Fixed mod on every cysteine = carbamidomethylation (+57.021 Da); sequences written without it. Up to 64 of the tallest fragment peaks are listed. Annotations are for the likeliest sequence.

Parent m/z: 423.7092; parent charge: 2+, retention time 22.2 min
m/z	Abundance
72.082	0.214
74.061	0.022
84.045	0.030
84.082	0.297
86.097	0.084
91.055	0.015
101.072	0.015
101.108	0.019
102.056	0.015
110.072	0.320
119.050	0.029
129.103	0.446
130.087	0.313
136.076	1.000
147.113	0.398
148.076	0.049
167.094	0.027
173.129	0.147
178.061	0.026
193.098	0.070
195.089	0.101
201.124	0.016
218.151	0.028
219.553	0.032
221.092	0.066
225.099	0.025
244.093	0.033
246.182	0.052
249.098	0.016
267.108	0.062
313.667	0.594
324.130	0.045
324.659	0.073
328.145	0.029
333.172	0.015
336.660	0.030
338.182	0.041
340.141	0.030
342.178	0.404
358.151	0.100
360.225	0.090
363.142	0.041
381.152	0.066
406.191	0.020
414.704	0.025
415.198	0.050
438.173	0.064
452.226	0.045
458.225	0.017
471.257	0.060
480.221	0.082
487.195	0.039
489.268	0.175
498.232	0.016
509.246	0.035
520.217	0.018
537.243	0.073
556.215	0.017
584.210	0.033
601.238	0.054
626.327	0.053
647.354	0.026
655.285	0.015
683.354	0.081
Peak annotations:
147.113: y(1) +K
246.182: y(2) +V
360.225: y(3) +N
489.268: y(4) +E
626.327: y(5) +H
313.667: y(5)++
683.354: y(6) +G
342.178: y(6)++
221.092: b(2) +YG
358.151: b(3) +H
487.195: b(4) +E
601.238: b(5) +N
129.103: y(1)-H2O
130.087: y(1)-NH3
471.257: y(4)-H2O
333.172: y(6)-H2O++
340.141: b(3)-H2O
584.210: b(5)-NH3
193.098: a(2)
414.704: prec-H2O++
415.198: prec-NH3++
167.094: internal-GH-CO
195.089: internal-GH
244.093: internal-EN
249.098: internal-HE-H2O
267.108: internal-HE
324.130: internal-GHE
363.142: internal-HEN-H2O
381.152: internal-HEN
438.173: internal-GHEN
480.221: internal-HENV
72.082: imm. V
84.045: imm. E-H2O
84.082: imm. K-NH3
101.108: imm. K
102.056: imm. E
110.072: imm. H
136.076: imm. Y
Candidate sequences:
1. YGHENVK	99%
Matched intensity: 86%
Bond coverage: 6 of 6
Protein match: Voltage-dependent anion-selective channel (porin, Q94920)
Measured neutral mass: 845.404 Da

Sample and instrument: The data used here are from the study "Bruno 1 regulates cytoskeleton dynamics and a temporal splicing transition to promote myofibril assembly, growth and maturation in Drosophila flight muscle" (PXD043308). In terms of species, the sample is from Drosophila melanogaster. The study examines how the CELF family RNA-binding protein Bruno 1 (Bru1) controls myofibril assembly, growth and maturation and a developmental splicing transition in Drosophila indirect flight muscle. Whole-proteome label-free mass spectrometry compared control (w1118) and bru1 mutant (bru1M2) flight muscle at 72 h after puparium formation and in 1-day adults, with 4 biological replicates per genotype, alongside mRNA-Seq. Experimental condition: material: flight muscle. Peptides were produced with trypsin as the protease. Instrument: Q Exactive HF; fragmentation: HCD.